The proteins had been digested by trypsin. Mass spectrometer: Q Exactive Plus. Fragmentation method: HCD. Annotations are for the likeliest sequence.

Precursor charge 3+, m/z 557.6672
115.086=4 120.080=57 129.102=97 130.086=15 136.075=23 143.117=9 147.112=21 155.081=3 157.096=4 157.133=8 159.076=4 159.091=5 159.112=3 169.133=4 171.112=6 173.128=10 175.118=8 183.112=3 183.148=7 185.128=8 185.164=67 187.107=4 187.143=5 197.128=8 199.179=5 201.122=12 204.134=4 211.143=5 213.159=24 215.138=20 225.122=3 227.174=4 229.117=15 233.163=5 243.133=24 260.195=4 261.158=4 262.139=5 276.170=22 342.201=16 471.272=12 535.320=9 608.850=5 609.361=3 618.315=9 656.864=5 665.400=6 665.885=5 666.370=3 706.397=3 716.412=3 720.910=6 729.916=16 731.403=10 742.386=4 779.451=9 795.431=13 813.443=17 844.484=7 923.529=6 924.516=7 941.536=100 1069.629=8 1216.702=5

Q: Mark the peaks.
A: 147.112: y1 | 262.139: y2 | 618.315: y5 | 731.403: y6 | 844.484: y7 | 941.536: y8 | 471.272: y8++ | 1069.629: y9 | 535.320: y9++ | 1216.702: y10 | 608.850: y10++ | 665.400: y11++ | 729.916: y12++ | 779.451: y13++ | 213.159: b2 | 342.201: b3 | 129.102: y1-H2O | 130.086: y1-NH3 | 923.529: y8-H2O | 924.516: y8-NH3 | 720.910: y12-H2O++ | 185.164: a2 | 157.133: IA-CO internal | 183.148: PL-CO internal | 185.128: IA internal | 199.179: LI-CO internal | 201.122: VE-CO internal | 211.143: PL internal | 215.138: EL-CO internal | 225.122: EL-H2O internal | 227.174: LI internal | 229.117: VE internal | 233.163: LF-CO internal | 243.133: EL internal | 261.158: LF internal | 276.170: FK internal | 120.080: imm(F)

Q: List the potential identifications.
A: IVELFKPLIAREDK (0.99)

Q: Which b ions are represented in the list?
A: b2 and b3.